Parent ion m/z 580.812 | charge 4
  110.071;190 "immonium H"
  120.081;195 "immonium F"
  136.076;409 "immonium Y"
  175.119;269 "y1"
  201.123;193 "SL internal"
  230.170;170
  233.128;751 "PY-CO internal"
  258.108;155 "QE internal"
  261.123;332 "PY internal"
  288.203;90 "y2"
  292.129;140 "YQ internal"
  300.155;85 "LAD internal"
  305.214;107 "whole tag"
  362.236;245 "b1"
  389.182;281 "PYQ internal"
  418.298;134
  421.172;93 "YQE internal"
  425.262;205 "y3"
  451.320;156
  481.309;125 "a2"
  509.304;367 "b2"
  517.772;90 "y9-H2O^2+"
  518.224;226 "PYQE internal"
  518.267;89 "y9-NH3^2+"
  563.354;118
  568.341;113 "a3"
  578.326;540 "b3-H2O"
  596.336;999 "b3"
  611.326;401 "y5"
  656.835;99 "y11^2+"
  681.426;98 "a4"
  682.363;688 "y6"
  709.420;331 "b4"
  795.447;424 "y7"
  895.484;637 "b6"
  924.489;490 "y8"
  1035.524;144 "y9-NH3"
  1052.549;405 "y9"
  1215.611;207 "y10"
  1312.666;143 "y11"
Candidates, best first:
1. (tmtpro)-GFSLADIPYQEIAGEHLR [high]
PTMs: a TMTpro tag on the N-terminus
Monoisotopic mass: 2319.2184 Da
Bonds covered: 15 of 17
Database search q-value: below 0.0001
Protein: Glypican-6 (GPC6, Q9Y625)
Position in protein: 41-58
Organism: Homo sapiens
Measured neutral mass: 2319.219 Da

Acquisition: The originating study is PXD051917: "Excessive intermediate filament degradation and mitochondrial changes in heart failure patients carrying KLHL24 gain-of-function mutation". The biological source of the sample is Homo sapiens. Protease used: trypsin. MS/MS on Orbitrap Exploris 480, fragmentation by HCD.